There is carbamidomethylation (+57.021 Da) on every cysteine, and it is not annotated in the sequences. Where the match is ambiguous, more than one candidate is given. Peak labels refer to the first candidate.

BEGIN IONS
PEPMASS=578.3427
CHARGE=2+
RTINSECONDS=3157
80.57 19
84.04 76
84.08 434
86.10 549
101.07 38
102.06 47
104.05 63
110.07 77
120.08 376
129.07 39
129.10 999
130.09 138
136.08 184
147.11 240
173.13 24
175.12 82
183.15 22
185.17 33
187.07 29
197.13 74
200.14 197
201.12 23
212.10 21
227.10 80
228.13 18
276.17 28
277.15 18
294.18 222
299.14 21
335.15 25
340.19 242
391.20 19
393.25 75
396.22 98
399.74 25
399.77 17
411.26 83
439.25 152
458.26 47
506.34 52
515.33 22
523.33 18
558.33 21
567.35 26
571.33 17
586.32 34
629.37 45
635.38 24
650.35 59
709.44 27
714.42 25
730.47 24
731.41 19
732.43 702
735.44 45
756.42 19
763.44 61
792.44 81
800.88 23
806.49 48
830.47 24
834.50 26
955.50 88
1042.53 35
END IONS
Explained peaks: [(147.11, "y1"), (294.18, "y2"), (393.25, "y3"), (506.34, "y4"), (635.38, "y5"), (732.43, "y6"), (650.35, "b6"), (763.44, "b7"), (129.10, "y1-H2O"), (130.09, "y1-NH3"), (276.17, "y2-H2O"), (277.15, "y2-NH3"), (714.42, "y6-H2O"), (84.04, "a1"), (197.13, "a2"), (200.14, "int. AK"), (227.10, "int. PE"), (340.19, "int. PEL"), (439.25, "int. PELV"), (586.32, "int. PELVF"), (84.08, "immonium K-NH3"), (86.10, "immonium L/I"), (101.07, "immonium Q"), (102.06, "immonium E"), (120.08, "immonium F")]
Best match: [-17.0265]-QIAKPELVFK
Assignment confidence: high, 99%
Other possibilities: none in contention
Chemical formula: C56H90N12O14
Calculated mass: 1154.6699 Da
Precursor mass error: +0.8 ppm
Bond coverage: 6 of 9
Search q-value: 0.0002
Protein: Putative wd-repeat protein (A0A3Q0KGU6)
Location: 11-20
Protein's organism: Schistosoma mansoni
Precursor neutral mass: 1154.671 Da
Residues the ladder does not order: Q1-K4

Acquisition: Sample species: Schistosoma mansoni. Conditions of this sample: material: esophageal fragment; time: adult, 45 days after mouse infection. Cleavage enzyme: trypsin.